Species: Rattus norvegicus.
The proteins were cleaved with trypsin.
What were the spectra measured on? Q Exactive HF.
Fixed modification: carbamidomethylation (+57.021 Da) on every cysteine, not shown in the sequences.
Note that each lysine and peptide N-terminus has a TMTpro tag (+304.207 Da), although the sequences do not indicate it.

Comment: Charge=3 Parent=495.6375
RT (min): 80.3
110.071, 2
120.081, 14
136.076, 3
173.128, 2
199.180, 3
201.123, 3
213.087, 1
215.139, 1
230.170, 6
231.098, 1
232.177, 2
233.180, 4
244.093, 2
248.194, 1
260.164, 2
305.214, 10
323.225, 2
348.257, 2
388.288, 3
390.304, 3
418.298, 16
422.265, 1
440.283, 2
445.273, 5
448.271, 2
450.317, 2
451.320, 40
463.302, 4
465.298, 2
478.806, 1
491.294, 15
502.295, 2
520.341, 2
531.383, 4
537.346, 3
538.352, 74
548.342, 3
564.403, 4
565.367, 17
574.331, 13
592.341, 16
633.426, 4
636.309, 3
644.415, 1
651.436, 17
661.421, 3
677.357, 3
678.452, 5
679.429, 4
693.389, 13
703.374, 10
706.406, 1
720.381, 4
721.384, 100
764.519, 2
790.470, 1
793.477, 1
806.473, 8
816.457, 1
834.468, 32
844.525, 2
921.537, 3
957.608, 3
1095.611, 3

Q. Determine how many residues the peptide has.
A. Residue count: 7.

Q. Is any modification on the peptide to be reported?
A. No modification to report.

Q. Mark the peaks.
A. y1 451.320; y2 538.352; y3 651.436; y4 764.519; b1 491.294; b2 592.341; b3 721.384; b4 834.468; y2-H2O 520.341; y3-H2O 633.426; b2-H2O 574.331; b3-H2O 703.374; b4-H2O 816.457; a1 463.302; a3 693.389; a4 806.473; internal-LS-CO 173.128; internal-LS 201.123; internal-TE-H2O 213.087; internal-TE 231.098; intact tag 305.214

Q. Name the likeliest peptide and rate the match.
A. WTELLSK (very high)